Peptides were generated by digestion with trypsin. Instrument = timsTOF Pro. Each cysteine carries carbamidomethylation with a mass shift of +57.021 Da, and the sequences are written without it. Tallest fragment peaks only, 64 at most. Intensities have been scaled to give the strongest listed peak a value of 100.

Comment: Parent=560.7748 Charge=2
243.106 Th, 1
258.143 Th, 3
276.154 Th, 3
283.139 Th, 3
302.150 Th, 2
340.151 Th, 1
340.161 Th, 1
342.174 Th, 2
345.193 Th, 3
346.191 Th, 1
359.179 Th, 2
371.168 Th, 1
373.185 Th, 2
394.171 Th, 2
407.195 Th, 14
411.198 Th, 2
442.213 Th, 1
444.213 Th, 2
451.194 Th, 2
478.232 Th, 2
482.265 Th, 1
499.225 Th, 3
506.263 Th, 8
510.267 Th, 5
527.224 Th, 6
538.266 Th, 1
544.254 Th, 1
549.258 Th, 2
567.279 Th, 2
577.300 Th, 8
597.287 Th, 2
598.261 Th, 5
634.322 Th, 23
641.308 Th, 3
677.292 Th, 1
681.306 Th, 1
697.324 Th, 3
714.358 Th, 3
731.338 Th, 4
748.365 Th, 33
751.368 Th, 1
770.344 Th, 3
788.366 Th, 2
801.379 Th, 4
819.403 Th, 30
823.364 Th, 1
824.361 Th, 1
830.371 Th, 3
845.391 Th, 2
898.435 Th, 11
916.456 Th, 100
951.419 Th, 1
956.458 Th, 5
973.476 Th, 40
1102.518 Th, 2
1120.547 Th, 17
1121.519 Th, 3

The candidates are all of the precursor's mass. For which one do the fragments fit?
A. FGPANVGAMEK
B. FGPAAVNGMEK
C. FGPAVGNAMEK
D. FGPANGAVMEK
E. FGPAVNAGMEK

FGPANGAVMEK, choice D.

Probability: 0.99
Peak annotations: 243.106: int ANG, 258.143: y2-H2O, 276.154: y2, 283.139: int PAN, 302.150: b3, 340.161: int GPAN, 342.174: int NGAV, 345.193: a4, 373.185: b4, 407.195: y3, 411.198: int PANGA, 478.232: y10-H2O++, 506.263: y4, 510.267: int PANGAV, 527.224: b6-NH3, 544.254: b6, 577.300: y5, 598.261: b7-NH3, 634.322: y6, 697.324: b8-NH3, 714.358: b8, 731.338: y7-NH3, 748.365: y7, 819.403: y8, 845.391: b9, 898.435: y9-H2O, 916.456: y9, 956.458: y10-NH3, 973.476: y10, 1120.547: prec